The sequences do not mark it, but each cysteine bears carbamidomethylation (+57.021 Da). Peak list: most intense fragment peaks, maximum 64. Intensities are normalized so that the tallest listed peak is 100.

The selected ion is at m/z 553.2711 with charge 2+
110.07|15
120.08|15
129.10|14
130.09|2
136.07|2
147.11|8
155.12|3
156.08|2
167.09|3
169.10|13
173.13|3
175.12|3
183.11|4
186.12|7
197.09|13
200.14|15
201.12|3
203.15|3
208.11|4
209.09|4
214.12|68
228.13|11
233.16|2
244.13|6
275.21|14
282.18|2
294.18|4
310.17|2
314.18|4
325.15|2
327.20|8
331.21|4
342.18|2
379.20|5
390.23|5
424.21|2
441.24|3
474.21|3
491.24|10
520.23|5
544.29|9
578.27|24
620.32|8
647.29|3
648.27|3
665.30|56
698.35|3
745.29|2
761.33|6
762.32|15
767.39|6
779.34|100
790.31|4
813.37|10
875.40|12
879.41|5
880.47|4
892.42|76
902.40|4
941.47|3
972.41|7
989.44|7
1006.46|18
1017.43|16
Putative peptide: VNLNSSCQR(+28.03) (90%)
Mods: dimethylation on R9; Chemical formula: C43H76N16O16S; Error: -6.3 ppm; Explained intensity: 68%; Backbone bonds with an ion: 8 of 8; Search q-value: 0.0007; Neutral mass: 1104.528 Da
Peak annotations: y1 at 203.15, y2 at 331.21, y3 at 491.24, y4 at 578.27, y5 at 665.30, y6 at 779.34, y7 at 892.42, y8 at 1006.46, b2 at 214.12, b3 at 327.20, b4 at 441.24, y2-NH3 at 314.18, y3-NH3 at 474.21, y5-H2O at 647.29, y5-NH3 at 648.27, y6-H2O at 761.33, y6-NH3 at 762.32, y7-NH3 at 875.40, y8-NH3 at 989.44, b2-NH3 at 197.09, b3-NH3 at 310.17, b4-NH3 at 424.21, a2 at 186.12, NL-CO internal at 200.14, NL internal at 228.13, NLN internal at 342.18

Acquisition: Sample from Flavobacterium johnsoniae UW101. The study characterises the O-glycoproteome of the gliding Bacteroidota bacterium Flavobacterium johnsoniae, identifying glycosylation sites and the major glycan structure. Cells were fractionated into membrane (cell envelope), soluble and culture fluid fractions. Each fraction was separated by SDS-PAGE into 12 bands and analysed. Digestion: trypsin. What were the spectra measured on? Orbitrap Fusion Lumos.